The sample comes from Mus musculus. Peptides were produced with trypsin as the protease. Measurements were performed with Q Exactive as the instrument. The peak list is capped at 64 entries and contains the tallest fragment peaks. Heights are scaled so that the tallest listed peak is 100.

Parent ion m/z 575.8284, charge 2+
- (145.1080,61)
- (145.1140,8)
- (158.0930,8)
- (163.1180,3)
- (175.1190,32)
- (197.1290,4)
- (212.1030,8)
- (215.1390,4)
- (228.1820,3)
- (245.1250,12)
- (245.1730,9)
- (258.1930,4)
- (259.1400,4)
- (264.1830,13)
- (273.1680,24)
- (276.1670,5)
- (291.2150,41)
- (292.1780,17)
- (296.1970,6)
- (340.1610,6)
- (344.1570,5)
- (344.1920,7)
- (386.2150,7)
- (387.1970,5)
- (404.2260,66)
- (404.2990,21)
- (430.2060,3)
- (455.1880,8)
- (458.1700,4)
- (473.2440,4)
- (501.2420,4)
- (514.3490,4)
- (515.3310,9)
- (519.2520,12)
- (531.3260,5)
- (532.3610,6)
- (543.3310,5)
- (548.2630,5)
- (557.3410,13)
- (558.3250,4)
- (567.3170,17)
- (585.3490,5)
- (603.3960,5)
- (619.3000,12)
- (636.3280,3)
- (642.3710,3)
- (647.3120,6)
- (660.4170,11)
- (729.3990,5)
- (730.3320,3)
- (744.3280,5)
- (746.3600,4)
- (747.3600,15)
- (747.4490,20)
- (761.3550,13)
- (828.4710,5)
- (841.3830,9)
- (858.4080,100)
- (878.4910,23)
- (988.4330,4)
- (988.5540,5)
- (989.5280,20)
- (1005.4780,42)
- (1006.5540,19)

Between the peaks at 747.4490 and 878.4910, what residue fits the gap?
Spacing 131.0420 -> methionine (M), residue mass 131.0405.

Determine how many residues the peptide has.
Number of residues: 8.

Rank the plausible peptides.
(+144.10)-QMSGAQIK(+144.10) (very strong)

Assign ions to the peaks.
whole tag (145.11) | a1 (245.17) | b1 (273.17) | y1 (291.22) | int. SGAQ (344.16) | y2 (404.30) | y3-18 (514.35) | y3-17 (515.33) | y3 (532.36) | b4 (548.26) | precursor-17^2 (567.32) | y4 (603.40) | b5 (619.30) | y5 (660.42) | b6-17 (730.33) | b6 (747.36) | y6 (747.45) | y7 (878.49)